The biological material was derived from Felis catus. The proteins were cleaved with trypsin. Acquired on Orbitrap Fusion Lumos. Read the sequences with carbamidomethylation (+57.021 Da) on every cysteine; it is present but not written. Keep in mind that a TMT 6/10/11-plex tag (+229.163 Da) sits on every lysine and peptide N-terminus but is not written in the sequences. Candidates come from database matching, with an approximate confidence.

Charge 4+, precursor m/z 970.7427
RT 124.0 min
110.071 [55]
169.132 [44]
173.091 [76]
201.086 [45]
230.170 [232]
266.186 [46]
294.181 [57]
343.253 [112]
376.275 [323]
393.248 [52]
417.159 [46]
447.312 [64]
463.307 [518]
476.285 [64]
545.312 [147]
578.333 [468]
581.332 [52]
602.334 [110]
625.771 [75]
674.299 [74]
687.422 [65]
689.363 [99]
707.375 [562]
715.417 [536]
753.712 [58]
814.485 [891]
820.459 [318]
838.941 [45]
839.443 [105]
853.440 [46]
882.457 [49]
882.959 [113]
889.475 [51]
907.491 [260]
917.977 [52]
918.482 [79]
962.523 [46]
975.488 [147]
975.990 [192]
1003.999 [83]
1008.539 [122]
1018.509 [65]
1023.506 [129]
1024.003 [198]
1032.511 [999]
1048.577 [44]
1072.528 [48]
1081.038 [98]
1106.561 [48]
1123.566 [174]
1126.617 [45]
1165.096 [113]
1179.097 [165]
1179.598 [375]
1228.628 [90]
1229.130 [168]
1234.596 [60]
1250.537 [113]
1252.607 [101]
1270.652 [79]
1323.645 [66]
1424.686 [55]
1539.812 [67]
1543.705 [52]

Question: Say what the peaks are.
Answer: 376.28 is y1 | 463.31 is y2 | 578.33 is y3 | 707.38 is y4 | 820.46 is y5 | 907.49 is y6 | 1008.54 is y7 | 1123.57 is y8 | 1252.61 is y9 | 1323.65 is y10 | 1424.69 is y11 | 1023.51 is y18 2+ | 343.25 is b1 | 545.31 is b3 | 602.33 is b4 | 715.42 is b5 | 814.49 is b6 | 1539.81 is b13 | 838.94 is b14 2+ | 882.46 is b15 2+ | 917.98 is b16 2+ | 975.49 is b17 2+ | 1004.00 is b18 2+ | 1032.51 is b19 2+ | 1081.04 is b20 2+ | 1179.10 is b22 2+ | 1228.63 is b23 2+ | 689.36 is y4-H2O | 889.48 is y6-H2O | 1234.60 is y9-H2O | 1024.00 is b19-NH3 2+ | 1072.53 is b20-NH3 2+ | 1270.65 is b24-NH3 2+ | 687.42 is a5 | 173.09 is int(TA) | 201.09 is int(AE) | 294.18 is int(PPV) | 393.25 is int(PPVV) | 417.16 is int(TAED) | 110.07 is immonium H | 230.17 is cleaved tag | 918.48 is b16 2+ isotope | 975.99 is b17 2+ isotope | 1179.60 is b22 2+ isotope | 1229.13 is b23 2+ isotope

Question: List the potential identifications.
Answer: LSDGLVPSQGNIEHSADGGPPVVTAEDTSLEDSK (confidence 99%)